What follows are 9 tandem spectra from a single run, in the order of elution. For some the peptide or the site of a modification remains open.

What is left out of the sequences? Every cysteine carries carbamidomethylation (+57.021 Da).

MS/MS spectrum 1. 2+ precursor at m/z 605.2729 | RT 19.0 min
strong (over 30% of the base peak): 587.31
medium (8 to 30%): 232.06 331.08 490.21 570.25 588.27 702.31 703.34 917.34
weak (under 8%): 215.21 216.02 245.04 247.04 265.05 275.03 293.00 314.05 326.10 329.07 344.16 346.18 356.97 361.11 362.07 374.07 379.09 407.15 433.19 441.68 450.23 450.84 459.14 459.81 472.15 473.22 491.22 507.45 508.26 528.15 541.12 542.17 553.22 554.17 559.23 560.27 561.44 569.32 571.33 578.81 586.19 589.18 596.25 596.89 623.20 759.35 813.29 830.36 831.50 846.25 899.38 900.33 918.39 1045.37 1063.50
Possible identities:
  EYSQDPGSAQK	near certain, 99%
Matched peaks: y3 346.18, y4 433.19, y5 490.21, y6 587.31, y7 702.31, y8 830.36, y9^2 459.14, b2 293.00, b4 508.26, b5 623.20, y3-NH3 329.07, y5-H2O 472.15, y6-H2O 569.32, y6-NH3 570.25, y9-H2O 899.38, b3-H2O 362.07, b7-H2O 759.35, b8-H2O 846.25, b10-H2O 1045.37, a2 265.05, y9 or b9-H2O 917.34, prec-H2O^2 596.25, y6-NH3 13C 571.33, y6 13C 588.27, y7 13C 703.34, y8 13C 831.50

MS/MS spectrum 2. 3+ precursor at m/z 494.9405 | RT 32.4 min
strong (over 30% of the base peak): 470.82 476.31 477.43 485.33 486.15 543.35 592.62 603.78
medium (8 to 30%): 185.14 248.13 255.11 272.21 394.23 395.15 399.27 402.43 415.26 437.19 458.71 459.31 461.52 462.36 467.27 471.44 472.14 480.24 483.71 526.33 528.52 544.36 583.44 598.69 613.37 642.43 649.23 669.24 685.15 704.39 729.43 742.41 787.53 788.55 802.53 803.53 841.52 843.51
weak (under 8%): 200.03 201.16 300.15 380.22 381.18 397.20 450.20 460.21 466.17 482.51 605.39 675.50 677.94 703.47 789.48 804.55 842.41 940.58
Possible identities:
  WLKDPNSVKPGNK	near certain, 99%
Matched peaks: y4 415.26, y6 642.43, y7 729.43, y8 843.51, y10^2 528.52, y11^2 592.62, y12^2 649.23, b7 841.52, b12^2 669.24, y4-H2O 397.20, y9^2 or b8^2 470.82, y5 or b4 543.35, b10^2 or y11-H2O^2 583.44, b7 13C 842.41

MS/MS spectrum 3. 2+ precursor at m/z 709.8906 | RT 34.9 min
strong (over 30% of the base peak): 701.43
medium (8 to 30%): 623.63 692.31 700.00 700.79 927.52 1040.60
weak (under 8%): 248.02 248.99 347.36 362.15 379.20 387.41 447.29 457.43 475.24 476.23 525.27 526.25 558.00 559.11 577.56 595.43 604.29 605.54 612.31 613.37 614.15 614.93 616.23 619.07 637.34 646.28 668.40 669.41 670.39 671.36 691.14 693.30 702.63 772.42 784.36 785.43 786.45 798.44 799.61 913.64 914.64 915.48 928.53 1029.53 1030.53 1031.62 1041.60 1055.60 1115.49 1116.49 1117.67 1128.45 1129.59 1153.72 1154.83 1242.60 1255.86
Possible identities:
  QHIIESVHQSLK	near certain, 99%
Matched peaks: y5 612.31, y7 798.44, y8 927.52, y9 1040.60, y10 1153.72, b3 379.20, b3-NH3 362.15, b5-NH3 604.29, prec-H2O^2 700.79, y5 13C 613.37, y7 13C 799.61, y8 13C 928.53, y9 13C 1041.60, y10 13C 1154.83

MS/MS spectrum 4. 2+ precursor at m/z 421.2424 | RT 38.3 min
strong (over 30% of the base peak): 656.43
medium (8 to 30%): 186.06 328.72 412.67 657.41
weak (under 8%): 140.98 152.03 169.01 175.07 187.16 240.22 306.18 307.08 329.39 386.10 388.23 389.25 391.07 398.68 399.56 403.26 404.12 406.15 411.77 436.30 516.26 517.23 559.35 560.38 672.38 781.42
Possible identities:
  ANPGLLEK	near certain, 99%
Matched peaks: y5 559.35, y6 656.43, y6^2 328.72, b2 186.06, b2-NH3 169.01, y5 13C 560.38, y6 13C 657.41

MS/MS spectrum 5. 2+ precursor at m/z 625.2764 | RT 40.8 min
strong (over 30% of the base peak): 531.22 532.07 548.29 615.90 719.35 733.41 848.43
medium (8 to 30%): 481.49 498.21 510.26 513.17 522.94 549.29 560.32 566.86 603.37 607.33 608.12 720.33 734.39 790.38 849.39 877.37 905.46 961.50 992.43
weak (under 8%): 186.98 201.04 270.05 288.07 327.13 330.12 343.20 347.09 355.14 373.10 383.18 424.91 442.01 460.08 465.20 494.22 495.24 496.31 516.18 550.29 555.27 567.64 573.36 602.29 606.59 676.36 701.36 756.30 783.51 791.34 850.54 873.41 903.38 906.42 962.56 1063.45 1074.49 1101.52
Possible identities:
  DAADSAPQFGDR	near certain, 99%
Matched peaks: y3 347.09, y4 494.22, y6 719.35, y7 790.38, y8 877.37, y9 992.43, y10 1063.45, y10^2 532.07, b2 186.98, b4 373.10, b5 460.08, b6 531.22, b8 756.30, b9 903.38, y3-NH3 330.12, y6-H2O 701.36, b4-H2O 355.14, b6-H2O 513.17, prec-H2O^2 615.90, y6 13C 720.33, y7 13C 791.34

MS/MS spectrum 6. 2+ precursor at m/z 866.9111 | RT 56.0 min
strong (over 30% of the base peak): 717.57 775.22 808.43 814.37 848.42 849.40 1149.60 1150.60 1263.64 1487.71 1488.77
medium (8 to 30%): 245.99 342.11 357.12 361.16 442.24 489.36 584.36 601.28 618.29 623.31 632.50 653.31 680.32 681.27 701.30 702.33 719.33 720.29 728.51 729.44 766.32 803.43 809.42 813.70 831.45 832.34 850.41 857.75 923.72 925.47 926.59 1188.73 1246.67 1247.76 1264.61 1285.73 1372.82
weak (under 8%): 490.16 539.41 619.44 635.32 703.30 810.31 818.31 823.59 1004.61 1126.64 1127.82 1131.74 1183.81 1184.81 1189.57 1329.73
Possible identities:
  AIDGINPEDKGFDDAR	near certain, 99%
Matched peaks: y3 361.16, y5 623.31, y6 680.32, y7 808.43, y10 1149.60, y11 1263.64, y11^2 632.50, y13^2 717.57, y14^2 775.22, y15^2 831.45, b4 357.12, b6 584.36, b9 925.47, b13 1372.82, b14 1487.71, y11-NH3 1246.67, a5 442.24, y6 13C 681.27, y7 13C 809.42, y10 13C 1150.60, y11-NH3 13C 1247.76, y11 13C 1264.61, b14 13C 1488.77

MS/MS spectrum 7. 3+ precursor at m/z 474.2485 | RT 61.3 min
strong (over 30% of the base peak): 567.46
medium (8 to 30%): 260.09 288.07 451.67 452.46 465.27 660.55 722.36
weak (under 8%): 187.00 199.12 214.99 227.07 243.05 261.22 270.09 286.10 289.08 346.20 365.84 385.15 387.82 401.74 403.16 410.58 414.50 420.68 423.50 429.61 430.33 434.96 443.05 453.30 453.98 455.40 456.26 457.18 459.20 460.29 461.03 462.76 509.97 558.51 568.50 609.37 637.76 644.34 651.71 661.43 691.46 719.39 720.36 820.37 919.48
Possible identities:
  TWDVVETDKLSK	near certain, 99%
Matched peaks: y8^2 460.29, y9^2 509.97, y10^2 567.46, y11^2 660.55, b2 288.07, b3 403.16, b6^2 365.84, y4-H2O 457.18, y10-H2O^2 558.51, b3-H2O 385.15, a2 260.09, y8-H2O^2 or y8-NH3^2 451.67

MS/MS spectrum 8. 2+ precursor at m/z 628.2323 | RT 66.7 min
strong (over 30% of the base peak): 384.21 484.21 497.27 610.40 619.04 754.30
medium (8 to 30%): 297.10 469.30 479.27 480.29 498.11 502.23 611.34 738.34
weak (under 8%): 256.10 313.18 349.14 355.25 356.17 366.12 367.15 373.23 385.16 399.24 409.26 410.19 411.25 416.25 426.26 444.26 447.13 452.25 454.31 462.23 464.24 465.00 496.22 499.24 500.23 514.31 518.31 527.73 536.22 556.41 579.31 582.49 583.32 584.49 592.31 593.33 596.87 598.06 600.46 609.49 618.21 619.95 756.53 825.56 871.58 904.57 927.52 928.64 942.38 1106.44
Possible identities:
  GGAGAGMPDMGGM(ox)M	likely, 80%
  GGAGAGMPDM(ox)GGMM	long shot, 5%
Same sequence; the site is what is uncertain.
Matched peaks (top candidate): y2 297.10, y4 411.25, y7 754.30, y9 942.38, b7 502.23, b13 1106.44, b7-H2O 484.21, prec-H2O^2 619.04

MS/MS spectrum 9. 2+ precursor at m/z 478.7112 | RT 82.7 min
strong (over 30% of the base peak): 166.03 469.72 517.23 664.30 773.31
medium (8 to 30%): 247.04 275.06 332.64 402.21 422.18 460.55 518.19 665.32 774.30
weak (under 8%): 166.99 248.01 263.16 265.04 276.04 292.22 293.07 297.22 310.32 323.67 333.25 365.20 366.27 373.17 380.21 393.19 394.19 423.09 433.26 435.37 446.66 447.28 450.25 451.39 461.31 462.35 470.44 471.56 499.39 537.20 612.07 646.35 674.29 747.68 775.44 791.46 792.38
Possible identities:
  EYFDHVF	near certain, 99%
Matched peaks: y1 166.03, y3 402.21, y4 517.23, y5 664.30, y5^2 332.64, b2 293.07, y2-H2O 247.04, y5-H2O 646.35, b2-H2O 275.06, b3-H2O 422.18, b4-H2O 537.20, b5-H2O 674.29, b6-H2O 773.31, prec-H2O^2 469.72, y4 13C 518.19, y5 13C 665.32, b6-H2O 13C 774.30

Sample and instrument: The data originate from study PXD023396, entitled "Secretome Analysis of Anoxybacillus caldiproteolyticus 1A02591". Taxon: Thermaerobacillus caldiproteolyticus. For digestion, trypsin was used. Acquired on LTQ Orbitrap Elite with CID. Low-resolution MS/MS; allow 0.5 m/z on fragment masses.